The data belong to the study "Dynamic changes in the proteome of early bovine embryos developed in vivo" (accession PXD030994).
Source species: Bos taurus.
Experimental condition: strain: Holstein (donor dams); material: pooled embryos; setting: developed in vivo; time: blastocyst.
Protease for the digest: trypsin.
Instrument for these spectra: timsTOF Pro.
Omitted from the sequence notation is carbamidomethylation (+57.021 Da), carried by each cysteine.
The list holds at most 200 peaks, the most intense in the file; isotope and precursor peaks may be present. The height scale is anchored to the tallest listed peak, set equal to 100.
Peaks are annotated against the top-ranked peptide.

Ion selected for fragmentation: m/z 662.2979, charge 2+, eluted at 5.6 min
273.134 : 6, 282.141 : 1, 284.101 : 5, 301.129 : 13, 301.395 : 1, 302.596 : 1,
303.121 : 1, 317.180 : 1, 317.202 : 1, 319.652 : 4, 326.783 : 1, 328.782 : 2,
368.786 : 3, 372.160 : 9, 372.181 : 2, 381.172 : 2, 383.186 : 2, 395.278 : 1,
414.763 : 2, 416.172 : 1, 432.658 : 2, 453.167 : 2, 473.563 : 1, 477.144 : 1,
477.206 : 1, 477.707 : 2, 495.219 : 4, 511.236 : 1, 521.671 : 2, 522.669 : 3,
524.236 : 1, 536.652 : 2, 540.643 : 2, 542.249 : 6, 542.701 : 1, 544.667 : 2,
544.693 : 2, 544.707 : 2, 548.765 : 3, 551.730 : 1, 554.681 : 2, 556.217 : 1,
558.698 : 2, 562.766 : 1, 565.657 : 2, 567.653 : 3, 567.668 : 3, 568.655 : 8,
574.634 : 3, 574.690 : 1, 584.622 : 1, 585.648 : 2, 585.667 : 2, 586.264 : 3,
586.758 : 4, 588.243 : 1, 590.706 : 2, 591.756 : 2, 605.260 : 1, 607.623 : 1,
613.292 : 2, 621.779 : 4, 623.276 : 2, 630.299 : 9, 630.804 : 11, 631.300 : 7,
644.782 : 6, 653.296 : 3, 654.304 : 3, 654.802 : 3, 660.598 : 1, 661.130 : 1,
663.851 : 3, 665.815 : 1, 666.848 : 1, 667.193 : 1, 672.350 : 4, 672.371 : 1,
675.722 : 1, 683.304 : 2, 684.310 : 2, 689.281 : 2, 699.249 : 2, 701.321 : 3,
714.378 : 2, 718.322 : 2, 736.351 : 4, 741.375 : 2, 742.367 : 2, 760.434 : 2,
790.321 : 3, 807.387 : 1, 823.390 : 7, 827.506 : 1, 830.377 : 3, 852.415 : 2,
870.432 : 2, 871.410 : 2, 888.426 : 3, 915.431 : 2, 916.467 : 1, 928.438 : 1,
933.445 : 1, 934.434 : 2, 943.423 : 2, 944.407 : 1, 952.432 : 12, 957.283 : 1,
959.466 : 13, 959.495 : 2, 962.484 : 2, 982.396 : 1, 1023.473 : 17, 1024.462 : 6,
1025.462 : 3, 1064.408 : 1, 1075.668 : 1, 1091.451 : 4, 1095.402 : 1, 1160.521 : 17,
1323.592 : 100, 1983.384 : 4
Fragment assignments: 273.13 a2; 301.13 b2; 317.18 y3-CH4SO; 372.16 b3; 381.17 y3; 477.21 y4-H2O; 495.22 y4; 588.24 b5; 605.26 y5-H2O; 623.28 y5; 630.30 p-CH4SO 2+; 630.80 p-CH4SO 2+ isotope; 653.30 p-H2O 2+; 683.30 b6-H2O; 701.32 b6; 736.35 y6; 823.39 y7; 934.43 y8-H2O; 943.42 b8; 952.43 y8; 959.47 y9-CH4SO; 1023.47 y9; 1160.52 y10; 1323.59 p
Candidates, best first:
1) YHAESLQNM(+15.99)SK - 99%
Mods: oxidation on M9
Chemical formula: C55H86N16O20S
Calculated mass: 1322.5925 Da
Precursor mass error: -8.5 ppm
Intensity explained: 54%
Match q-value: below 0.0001
Source protein: Protein HEXIM1 (HEXIM1, Q0X0C4)
Residues: 235-245
Measured neutral mass: 1322.581 Da